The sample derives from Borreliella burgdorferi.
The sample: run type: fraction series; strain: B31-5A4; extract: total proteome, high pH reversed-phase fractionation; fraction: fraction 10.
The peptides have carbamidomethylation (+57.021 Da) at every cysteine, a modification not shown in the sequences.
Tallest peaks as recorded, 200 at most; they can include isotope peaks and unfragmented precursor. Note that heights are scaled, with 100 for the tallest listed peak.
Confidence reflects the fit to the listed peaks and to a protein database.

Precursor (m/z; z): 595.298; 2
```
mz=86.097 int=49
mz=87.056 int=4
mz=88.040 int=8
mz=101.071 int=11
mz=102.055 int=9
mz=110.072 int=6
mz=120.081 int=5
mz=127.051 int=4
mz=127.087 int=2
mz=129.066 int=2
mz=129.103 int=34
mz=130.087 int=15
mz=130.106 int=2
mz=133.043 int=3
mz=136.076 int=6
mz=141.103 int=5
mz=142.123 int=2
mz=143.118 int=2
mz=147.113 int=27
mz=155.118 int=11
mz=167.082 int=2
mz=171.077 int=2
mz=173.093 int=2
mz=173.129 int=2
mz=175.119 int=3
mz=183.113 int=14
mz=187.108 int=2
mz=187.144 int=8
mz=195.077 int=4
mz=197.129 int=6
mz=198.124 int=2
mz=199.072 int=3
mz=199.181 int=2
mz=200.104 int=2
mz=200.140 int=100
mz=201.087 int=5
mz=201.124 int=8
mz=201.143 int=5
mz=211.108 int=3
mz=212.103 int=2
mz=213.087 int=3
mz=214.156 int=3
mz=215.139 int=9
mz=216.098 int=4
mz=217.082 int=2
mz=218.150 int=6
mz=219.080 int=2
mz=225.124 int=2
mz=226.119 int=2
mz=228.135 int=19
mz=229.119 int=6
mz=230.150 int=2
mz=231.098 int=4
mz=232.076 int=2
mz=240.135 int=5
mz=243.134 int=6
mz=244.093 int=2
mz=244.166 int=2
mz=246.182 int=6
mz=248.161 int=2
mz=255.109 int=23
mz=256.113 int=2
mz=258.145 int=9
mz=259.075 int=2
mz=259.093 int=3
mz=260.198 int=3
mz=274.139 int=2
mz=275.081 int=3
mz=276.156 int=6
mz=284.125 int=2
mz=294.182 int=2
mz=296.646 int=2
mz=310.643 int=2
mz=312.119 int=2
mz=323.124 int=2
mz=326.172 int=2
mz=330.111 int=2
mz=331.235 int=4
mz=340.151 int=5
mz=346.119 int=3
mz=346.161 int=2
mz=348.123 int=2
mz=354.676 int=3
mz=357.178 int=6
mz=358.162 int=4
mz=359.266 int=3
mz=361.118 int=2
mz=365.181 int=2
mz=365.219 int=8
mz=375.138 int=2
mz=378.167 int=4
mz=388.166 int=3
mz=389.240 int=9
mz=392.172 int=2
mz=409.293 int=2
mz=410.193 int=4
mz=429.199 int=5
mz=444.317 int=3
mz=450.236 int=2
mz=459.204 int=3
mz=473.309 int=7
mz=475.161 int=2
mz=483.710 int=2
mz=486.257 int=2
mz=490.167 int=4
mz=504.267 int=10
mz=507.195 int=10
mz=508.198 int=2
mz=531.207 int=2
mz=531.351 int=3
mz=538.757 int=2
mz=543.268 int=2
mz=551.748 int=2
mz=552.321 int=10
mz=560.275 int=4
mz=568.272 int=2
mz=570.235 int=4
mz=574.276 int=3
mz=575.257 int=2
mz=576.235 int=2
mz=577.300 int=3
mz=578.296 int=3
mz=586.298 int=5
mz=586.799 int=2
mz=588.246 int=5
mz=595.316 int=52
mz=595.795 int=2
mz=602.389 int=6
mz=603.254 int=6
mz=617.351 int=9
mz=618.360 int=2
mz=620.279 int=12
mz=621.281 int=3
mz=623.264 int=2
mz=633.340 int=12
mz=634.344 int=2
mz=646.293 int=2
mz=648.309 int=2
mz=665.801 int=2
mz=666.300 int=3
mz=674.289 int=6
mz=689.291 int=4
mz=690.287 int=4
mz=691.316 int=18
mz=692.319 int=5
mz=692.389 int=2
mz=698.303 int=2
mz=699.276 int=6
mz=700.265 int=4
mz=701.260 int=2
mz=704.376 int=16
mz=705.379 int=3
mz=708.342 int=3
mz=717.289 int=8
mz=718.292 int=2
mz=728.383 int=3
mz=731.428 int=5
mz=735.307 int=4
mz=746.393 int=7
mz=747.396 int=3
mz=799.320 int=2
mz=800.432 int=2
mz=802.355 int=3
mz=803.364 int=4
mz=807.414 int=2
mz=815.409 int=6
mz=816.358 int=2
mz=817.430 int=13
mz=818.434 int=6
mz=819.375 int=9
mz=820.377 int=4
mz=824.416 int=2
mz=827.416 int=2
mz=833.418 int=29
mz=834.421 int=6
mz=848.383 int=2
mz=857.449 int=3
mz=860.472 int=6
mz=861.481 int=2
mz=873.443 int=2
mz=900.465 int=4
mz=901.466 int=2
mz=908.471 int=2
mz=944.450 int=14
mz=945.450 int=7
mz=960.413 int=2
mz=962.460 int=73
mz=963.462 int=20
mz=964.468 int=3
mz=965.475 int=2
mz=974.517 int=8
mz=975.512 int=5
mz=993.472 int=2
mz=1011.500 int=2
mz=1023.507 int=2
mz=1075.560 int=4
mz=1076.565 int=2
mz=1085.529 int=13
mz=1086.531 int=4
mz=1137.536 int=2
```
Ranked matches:
* NIEEACNLVK (99%)
Theoretical neutral mass: 1188.5809 Da; Bonds covered: 8 of 9; Order not fixed by the main ion series: N1-I2
Peaks accounted for: a2 (200.140), y8 (962.460), immonium L/I (86.097), y1-H2O (129.103), y7 (833.418), y1 (147.113), y8 M+1 (963.462), b2 (228.135), y6 (704.376), y1-NH3 (130.087), y5 (633.340), immonium E (102.055), internal IE-CO (215.139), b6 (717.289), y4 (473.309), b6-H2O (699.276), y7 M+1 (834.421), y2 (246.182), internal IE (243.134), b3 (357.178), y7-H2O (815.409), prec-H2O(2+) (586.298), a2 M+1 (201.143), internal EA (201.087), b3-NH3 (340.151), internal EE-CO (231.098), internal EEAC (490.167), a6 (689.291), b6-NH3 (700.265), a1 (87.056), a6 M+1 (690.287), internal CNL (388.166), internal ACNL (459.204), internal CN (275.081), y3 (359.266), internal ACN (346.119), y8 M+2 (964.468), y6 M+1 (705.379), immonium C(cam) (133.043), b2-NH3 (211.108), internal EE (259.093), internal IE-H2O (225.124), b6 M+1 (718.292), y5 M+1 (634.344), internal EACN (475.161), internal EA-CO (173.093), internal EAC (361.118), internal AC (232.076), prec-H2O(2+) M+1 (586.799), b6-NH3 M+1 (701.260), y1-H2O M+1 (130.106), y8 M+3 (965.475)